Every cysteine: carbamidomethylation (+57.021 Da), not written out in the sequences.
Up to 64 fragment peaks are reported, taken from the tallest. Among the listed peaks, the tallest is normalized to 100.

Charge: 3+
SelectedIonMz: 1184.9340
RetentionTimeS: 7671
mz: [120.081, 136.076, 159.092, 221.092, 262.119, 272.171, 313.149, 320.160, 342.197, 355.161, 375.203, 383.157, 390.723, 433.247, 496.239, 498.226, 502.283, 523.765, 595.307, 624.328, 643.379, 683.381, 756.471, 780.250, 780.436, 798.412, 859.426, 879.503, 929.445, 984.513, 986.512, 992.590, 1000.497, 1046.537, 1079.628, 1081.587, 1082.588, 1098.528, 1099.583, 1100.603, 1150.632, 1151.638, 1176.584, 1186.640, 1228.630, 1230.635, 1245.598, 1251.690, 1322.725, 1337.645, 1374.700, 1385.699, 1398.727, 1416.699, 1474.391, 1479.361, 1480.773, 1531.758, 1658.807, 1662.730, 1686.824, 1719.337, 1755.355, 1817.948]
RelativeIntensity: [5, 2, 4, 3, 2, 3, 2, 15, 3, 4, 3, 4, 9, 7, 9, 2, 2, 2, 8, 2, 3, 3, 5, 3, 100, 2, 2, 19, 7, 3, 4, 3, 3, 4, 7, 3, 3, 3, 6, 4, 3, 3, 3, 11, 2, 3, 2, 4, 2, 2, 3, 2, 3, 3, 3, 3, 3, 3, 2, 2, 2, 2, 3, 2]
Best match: GYVLPIIDDIMSVDWVADDLATASLVPPPGSAVR, very likely
Modifications: none
Elemental formula: C161H254N38O50S
Mass error: -11.8 ppm
Neutral mass: 3551.780 Da
Assigned peaks: 136.076 (immonium Y), 159.092 (immonium W), 221.092 (b2), 313.149 (internal PGSA), 320.160 (b3), 342.197 (y7^2+), 390.723 (y8^2+), 433.247 (b4), 643.379 (b6), 683.381 (y7), 756.471 (b7), 780.436 (y8), 879.503 (y9), 986.512 (b9), 992.590 (y10), 1079.628 (y11), 1081.587 (b10-18), 1082.588 (b10-18 isotope), 1099.583 (b10), 1230.635 (b11), 1251.690 (y13), 1322.725 (y14), 1398.727 (b13-18), 1531.758 (b14), 1817.948 (y19-18)

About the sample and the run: Sample conditions: material: tempeh; extract: SDS lysate, S-Trap tryptic peptides. Protease used: trypsin. The instrument in this experiment was Orbitrap Exploris 480; ions were fragmented by HCD.